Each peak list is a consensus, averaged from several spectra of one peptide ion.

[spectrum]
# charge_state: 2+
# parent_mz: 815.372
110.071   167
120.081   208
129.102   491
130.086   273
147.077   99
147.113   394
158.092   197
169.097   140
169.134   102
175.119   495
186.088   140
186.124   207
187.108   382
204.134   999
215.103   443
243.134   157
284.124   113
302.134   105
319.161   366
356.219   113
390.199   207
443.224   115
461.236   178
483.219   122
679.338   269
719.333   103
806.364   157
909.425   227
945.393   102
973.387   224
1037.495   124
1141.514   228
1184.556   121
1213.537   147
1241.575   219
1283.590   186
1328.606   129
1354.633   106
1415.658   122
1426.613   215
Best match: VDSSGFQTEPVAADGK, carrying a sodium ion in place of a proton (+21.982 Da) at an undetermined site - confident, 99%
Species: Escherichia coli
Annotated peaks:
* 147.113 = y1
* 204.134 = y2
* 319.161 = y3
* 390.199 = y4
* 461.236 = y5
* 909.425 = y9
* 1037.495 = y10
* 1184.556 = y11
* 1241.575 = y12
* 1328.606 = y13
* 215.103 = b2
* 302.134 = b3
* 973.387 = b9
* 1426.613 = b14
* 129.102 = y1-H2O
* 130.086 = y1-NH3
* 186.124 = y2-H2O
* 443.224 = y5-H2O
* 284.124 = b3-H2O
* 187.108 = a2
* 945.393 = a9
* 806.364 = parent-H2O++
* 120.081 = F immonium

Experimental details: The sample was taken from Escherichia coli. Fragmentation was done with HCD.